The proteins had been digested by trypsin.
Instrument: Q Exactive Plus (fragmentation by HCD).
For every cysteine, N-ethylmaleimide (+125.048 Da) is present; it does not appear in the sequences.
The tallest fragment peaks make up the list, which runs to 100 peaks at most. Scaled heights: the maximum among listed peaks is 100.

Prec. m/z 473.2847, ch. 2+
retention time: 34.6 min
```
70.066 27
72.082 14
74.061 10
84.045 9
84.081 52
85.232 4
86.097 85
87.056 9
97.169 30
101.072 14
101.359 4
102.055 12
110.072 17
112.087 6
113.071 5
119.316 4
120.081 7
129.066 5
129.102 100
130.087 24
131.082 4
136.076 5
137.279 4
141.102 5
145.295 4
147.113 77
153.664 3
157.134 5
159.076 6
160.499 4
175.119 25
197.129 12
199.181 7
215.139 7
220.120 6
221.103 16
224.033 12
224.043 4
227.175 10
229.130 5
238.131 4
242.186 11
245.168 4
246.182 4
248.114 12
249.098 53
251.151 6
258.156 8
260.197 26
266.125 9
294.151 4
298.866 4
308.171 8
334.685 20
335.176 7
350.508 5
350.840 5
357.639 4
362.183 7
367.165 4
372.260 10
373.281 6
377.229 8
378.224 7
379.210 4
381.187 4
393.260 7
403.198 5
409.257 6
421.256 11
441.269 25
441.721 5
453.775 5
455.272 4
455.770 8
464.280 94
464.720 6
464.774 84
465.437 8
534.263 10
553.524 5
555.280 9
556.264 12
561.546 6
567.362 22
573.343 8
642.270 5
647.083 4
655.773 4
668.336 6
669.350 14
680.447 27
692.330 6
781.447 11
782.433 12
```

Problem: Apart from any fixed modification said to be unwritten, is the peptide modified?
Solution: None.

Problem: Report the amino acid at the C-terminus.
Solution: That is lysine (K).

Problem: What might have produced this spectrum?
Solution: QHLGHLIK
Match confidence: confident

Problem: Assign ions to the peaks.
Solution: 84.05 imm(Q-NH3), 84.08 imm(K-NH3), 86.10 imm(L/I), 101.07 a1, 110.07 imm(H), 129.10 y1-H2O, 130.09 y1-NH3, 147.11 y1, 199.18 int(LI-CO), 227.18 int(LI), 238.13 a2, 242.19 y2-H2O, 248.11 b2-H2O, 249.10 b2-NH3, 251.15 int(HL), 260.20 y2, 266.13 b2, 308.17 int(HLG), 334.69 b6-H2O^2, 335.18 b6-NH3^2, 362.18 b3-NH3, 373.28 y3, 379.21 b3, 409.26 y7^2, 421.26 int(LGHL), 464.28 p-H2O^2, 464.77 p-NH3^2, 555.28 b5-H2O, 556.26 b5-NH3, 567.36 y5, 669.35 b6-NH3, 680.45 y6, 781.45 b7-H2O, 782.43 b7-NH3

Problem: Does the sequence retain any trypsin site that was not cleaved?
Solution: Zero.

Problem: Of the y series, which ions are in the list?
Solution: y1, y2, y3, y5, y6 and y7.